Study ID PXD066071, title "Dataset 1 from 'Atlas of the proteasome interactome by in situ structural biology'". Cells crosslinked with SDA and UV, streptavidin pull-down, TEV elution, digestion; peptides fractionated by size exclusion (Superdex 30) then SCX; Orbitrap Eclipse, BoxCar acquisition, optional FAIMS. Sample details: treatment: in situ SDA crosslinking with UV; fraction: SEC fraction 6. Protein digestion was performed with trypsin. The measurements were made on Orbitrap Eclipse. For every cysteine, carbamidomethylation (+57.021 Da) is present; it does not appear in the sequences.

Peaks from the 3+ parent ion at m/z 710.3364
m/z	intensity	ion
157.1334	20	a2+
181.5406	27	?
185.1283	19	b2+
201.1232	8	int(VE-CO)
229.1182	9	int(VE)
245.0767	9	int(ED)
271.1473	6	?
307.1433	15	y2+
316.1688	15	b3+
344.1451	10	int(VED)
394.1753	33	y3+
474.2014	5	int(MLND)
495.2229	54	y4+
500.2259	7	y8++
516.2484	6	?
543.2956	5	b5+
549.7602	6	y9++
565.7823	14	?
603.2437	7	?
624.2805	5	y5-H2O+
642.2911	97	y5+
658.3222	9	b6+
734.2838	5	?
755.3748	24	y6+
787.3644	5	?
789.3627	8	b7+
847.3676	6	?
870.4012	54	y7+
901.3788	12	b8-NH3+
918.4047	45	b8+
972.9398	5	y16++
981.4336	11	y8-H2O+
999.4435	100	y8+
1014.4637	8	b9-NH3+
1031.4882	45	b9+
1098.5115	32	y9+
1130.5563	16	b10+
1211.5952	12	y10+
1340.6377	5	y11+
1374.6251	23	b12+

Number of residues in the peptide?
Peptide length = 18 residues.

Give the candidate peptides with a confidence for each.
ALMLNDMELVEDIFTSCK, 99%

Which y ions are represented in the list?
y2, y3, y4, y5, y6, y7, y8, y9, y10, y11 and y16.

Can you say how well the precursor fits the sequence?
Since the calculated m/z is 710.3370, the error works out to -0.8 ppm.

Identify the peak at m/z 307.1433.
The peak at m/z 307.1433 is the ion y2+, which here means the last 2 residues (CK), charge 1+.

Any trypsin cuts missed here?
Missed sites: 0.